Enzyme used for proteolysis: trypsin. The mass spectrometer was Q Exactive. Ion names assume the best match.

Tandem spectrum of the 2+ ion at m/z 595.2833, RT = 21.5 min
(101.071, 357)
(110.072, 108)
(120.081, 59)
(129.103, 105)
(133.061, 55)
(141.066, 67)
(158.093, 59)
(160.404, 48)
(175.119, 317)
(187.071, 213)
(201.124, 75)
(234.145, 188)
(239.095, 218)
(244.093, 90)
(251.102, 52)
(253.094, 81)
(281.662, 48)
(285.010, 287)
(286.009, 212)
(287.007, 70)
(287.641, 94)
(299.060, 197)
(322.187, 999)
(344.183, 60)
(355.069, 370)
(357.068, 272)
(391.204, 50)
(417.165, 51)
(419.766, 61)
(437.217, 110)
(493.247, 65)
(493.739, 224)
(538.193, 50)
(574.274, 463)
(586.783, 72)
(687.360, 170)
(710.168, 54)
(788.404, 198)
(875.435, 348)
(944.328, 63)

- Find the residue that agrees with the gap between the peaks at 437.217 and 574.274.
  The difference is 137.057, which corresponds to histidine (H), residue mass 137.059.

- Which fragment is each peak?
    101.071 Q immonium
  110.072 H immonium
  120.081 F immonium
  158.093 y1-NH3+
  175.119 y1+
  187.071 b2+
  244.093 int DQ
  253.094 int HD
  322.187 y2+
  344.183 y5++
  437.217 y3+
  493.247 y8-H2O++
  493.739 y8-NH3++
  574.274 y4+
  687.360 y5+
  788.404 y6+
  875.435 y7+

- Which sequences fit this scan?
  * ADQSTIHDFR [firm]

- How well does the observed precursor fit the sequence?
  The m/z should be 595.2835 in theory, so the error is -0.3 ppm.

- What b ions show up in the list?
  b2.